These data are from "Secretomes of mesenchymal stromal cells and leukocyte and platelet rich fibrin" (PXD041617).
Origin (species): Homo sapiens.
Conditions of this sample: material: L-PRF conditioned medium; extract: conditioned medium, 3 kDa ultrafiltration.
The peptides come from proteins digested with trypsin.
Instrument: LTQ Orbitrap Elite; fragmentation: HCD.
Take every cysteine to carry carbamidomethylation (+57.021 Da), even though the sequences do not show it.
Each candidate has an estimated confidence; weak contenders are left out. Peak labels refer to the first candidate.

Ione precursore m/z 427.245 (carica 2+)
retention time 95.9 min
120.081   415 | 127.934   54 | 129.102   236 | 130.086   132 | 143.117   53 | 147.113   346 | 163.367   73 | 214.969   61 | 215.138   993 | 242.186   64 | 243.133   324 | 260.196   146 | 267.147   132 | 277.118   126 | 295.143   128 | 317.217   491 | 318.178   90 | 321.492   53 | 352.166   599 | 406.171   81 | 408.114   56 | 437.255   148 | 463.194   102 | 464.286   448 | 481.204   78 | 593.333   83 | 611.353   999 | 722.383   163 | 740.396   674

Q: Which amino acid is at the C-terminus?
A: Lysine, symbol K.

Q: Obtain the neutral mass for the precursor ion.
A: That works out to 852.475 Da: (m/z − 1.00728) × 2.

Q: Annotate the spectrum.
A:
147.113 y1+ +K
260.196 y2+ +L
317.217 y3+ +G
464.286 y4+ +F
611.353 y5+ +F
740.396 y6+ +E
243.133 b2+ +LE
129.102 y1-H2O+
130.086 y1-NH3+
242.186 y2-H2O+
722.383 y6-H2O+
215.138 a2+
267.147 internal-FF-CO
277.118 internal-EF
295.143 internal-FF
318.178 internal-FGL
352.166 internal-FFG
481.204 internal-EFFG
120.081 imm. F

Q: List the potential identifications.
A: LEFFGLK (near certain, 99%)

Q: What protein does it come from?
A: Protein disulfide-isomerase (P4HB, P07237), residues 302 to 308 (not unique: other genes encoding it, 1).